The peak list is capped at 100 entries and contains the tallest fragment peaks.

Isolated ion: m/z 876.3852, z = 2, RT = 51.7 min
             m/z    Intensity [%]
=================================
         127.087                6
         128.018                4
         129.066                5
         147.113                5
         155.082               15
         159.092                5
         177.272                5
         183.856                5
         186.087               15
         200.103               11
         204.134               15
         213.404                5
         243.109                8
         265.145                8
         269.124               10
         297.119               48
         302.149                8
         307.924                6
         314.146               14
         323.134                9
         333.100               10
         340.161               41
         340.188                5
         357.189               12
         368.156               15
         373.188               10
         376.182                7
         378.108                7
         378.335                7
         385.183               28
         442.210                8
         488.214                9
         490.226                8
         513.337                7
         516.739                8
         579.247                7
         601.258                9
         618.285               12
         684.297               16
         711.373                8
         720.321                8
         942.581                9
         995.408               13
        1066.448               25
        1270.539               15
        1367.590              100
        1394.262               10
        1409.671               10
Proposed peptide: GAANAPGFADFDQNGDGK - secure, 99%
Mods: none
Species: Candidatus Thiodictyon
Observed mass: 1750.756 Da
Residues the ladder does not order: G1-A2, G7-F8, D10-D12, G15-D16
Fragment matches:
127.087,PG-CO internal
129.066,b2
147.113,y1
155.082,PG internal
186.087,AN internal
200.103,b3
204.134,y2
243.109,QN internal
297.119,b4-NH3
302.149,PGF internal
314.146,b4
340.161,NAPG internal
357.189,a5
368.156,b5-NH3
373.188,APGF internal
376.182,y4
385.183,b5
488.214,PGFAD internal
490.226,y5
601.258,y6-NH3
618.285,y6
684.297,y13^2
995.408,y9
1066.448,y10
1270.539,y12
1367.590,y13

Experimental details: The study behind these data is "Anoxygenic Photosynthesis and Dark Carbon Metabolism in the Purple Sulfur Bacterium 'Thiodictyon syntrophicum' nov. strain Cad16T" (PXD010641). The sample material stems from Candidatus Thiodictyon syntrophicum str. Cad16. The sample: strain: Cad16T; genome: GCA_002813775.1; material: cells from in situ dialysis bag culture; medium: autotrophic Pfennig's medium II; setting: Lake Cadagno chemocline, in situ. The protease here was trypsin. Instrument = Q Exactive; fragmentation = HCD.